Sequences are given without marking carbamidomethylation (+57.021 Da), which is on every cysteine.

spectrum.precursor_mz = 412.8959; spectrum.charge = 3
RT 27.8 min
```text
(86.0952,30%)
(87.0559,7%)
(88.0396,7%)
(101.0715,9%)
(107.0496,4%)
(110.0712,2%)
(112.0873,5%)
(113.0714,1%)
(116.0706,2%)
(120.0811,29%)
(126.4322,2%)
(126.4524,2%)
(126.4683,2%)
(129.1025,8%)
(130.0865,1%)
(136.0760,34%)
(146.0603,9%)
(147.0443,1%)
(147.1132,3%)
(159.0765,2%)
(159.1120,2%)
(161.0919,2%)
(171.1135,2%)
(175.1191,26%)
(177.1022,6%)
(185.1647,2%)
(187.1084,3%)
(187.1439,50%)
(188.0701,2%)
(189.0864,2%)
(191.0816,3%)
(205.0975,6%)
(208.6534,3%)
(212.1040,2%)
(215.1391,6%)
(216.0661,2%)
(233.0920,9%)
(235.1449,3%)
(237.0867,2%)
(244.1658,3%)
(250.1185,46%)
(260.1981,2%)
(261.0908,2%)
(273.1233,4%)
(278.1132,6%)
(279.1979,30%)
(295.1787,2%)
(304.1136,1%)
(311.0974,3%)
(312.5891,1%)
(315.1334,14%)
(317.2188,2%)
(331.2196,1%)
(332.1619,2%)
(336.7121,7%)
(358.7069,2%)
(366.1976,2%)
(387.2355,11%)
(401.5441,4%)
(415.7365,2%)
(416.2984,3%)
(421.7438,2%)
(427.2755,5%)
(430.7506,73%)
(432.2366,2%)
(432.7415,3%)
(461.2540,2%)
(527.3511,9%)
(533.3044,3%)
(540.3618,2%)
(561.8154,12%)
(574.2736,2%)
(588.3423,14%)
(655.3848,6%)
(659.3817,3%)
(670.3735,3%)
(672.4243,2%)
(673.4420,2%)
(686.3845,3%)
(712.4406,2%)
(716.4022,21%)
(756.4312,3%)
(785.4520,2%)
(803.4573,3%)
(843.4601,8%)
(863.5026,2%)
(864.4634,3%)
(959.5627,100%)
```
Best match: NYVSTDIIRR (confidence 99%)
Precursor mass error: +2.9 ppm | Bonds covered: 8 of 9 | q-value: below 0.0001 | Source protein: cysteine--tRNA ligase (SMACR_03362, A0A8S8ZV43) | Residues: 95-104 | Observed mass: 1235.666 Da
Fragment annotation: {"y8": 959.5627, "y7^2": 430.7506, "a2": 250.1185, "Y immonium": 136.0760, "y4^2": 279.1979, "L/I immonium": 86.0952, "y1": 175.1191, "y9^2": 561.8154, "y6^2": 387.2355, "y7-17": 843.4601, "a1": 87.0559, "D immonium": 88.0396, "y5^2": 336.7121, "b2": 278.1132, "y5-17": 655.3848, "y3-17": 427.2755, "R-17 immonium": 112.0873, "internal VS": 187.1084, "y6-17": 756.4312, "internal ST-28": 161.0919, "y4-17": 540.3618, "internal ST": 189.0864, "y7-18^2": 421.7438, "internal VS-28": 159.1120, "internal STD": 304.1136, "y2": 331.2196}

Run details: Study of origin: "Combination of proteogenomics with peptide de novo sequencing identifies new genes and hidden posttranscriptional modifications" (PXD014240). The sample originates from Sordaria macrospora. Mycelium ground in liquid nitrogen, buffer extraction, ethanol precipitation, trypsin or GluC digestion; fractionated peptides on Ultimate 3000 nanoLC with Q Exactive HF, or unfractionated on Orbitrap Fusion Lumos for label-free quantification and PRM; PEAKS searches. Experimental condition: strain: R19027 (wild type); genotype: wild type; genome: PRJNA391581; material: mycelium; time: 7 days; medium: BMM liquid medium; method: trypsin digestion, pH 8. Proteolysis: trypsin.